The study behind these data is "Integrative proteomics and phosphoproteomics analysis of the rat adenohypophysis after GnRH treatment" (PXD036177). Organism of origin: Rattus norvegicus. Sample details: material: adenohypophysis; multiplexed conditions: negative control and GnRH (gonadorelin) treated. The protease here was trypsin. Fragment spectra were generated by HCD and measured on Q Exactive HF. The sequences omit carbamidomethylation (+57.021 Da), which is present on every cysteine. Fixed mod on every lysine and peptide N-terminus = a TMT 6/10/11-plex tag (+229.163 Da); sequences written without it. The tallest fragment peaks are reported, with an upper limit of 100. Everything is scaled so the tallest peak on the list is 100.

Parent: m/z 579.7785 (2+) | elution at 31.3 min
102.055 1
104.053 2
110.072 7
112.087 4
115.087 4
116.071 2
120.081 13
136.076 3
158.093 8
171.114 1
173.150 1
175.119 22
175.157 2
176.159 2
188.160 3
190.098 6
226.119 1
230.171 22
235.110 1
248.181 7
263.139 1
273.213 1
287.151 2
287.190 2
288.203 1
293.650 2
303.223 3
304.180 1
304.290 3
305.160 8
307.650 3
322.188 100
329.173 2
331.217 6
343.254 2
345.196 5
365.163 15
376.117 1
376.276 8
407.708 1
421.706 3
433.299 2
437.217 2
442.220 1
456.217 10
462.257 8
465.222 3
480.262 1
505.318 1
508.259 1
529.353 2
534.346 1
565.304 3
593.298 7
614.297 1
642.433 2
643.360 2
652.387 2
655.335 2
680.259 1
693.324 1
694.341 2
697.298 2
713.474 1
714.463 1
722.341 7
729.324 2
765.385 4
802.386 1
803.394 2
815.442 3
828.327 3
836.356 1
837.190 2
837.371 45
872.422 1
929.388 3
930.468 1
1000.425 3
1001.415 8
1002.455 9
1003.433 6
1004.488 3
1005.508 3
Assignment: TMMEDFR (prob. 99%)
Mods: only the fixed ones
Elemental formula: C46[13C]4H80N11[15N]O15S2
Monoisotopic mass: 1157.5412 Da
Precursor error: +1.1 ppm
Intensity explained: 60%
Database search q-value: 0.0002
Source protein: Eukaryotic translation initiation factor 3 subunit B (Eif3b, Q4G061)
Species: Rattus norvegicus
Measured neutral mass: 1157.542 Da
Ion assignments: {"y2+": 322.188, "b5+": 837.371, "intact tag": 230.171, "y1+": 175.119, "imm(F)": 120.081, "y2-NH3+": 305.160, "b2+": 462.257, "y1-NH3+": 158.093, "b4+": 722.341, "b3+": 593.298, "b1+": 331.217, "imm(R-NH3)": 112.087, "a1+": 303.223, "y6+": 828.327, "a3+": 565.304, "imm(M)": 104.053, "y3+": 437.217, "y5+": 697.298, "int MED": 376.117, "imm(E)": 102.055}